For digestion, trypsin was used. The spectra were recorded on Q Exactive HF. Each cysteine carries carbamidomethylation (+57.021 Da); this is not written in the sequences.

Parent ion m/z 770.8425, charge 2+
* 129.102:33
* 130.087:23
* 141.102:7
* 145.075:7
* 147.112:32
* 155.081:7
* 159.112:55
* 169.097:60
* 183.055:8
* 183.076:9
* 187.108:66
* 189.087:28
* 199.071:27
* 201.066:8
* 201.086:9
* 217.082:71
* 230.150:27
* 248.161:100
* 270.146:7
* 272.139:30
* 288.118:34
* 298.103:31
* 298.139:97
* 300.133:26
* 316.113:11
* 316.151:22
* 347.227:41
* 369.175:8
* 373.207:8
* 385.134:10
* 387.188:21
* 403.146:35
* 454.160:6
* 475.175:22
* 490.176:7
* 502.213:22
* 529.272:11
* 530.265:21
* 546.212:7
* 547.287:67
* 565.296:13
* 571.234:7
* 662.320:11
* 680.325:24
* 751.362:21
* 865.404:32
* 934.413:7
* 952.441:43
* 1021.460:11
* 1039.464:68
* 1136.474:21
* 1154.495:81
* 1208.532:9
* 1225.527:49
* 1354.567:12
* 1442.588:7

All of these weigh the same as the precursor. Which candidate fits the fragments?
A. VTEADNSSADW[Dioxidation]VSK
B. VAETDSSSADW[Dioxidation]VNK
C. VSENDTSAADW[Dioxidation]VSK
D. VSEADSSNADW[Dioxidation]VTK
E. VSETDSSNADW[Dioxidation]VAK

The answer is D.

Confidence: 90%
Peak assignments: 129.102 [y1-H2O], 130.087 [y1-NH3], 147.112 [y1], 159.112 [a2], 169.097 [b2-H2O], 183.076 [EA-H2O internal], 187.108 [b2], 189.087 [SE-CO internal], 199.071 [SE-H2O internal], 201.086 [EA internal], 217.082 [SE internal], 230.150 [y2-H2O], 248.161 [y2], 288.118 [SEA internal], 298.103 [EAD-H2O internal], 298.139 [b3-H2O], 316.113 [EAD internal], 316.151 [b3], 347.227 [y3], 369.175 [b4-H2O], 387.188 [b4], 403.146 [SEAD internal], 502.213 [b5], 547.287 [y4-H2O], 565.296 [y4], 571.234 [b6-H2O], 662.320 [y5-H2O], 680.325 [y5], 751.362 [y6], 865.404 [y7], 934.413 [y8-H2O], 952.441 [y8], 1021.460 [y9-H2O], 1039.464 [y9], 1136.474 [y10-H2O], 1154.495 [y10], 1225.527 [y11], 1354.567 [y12]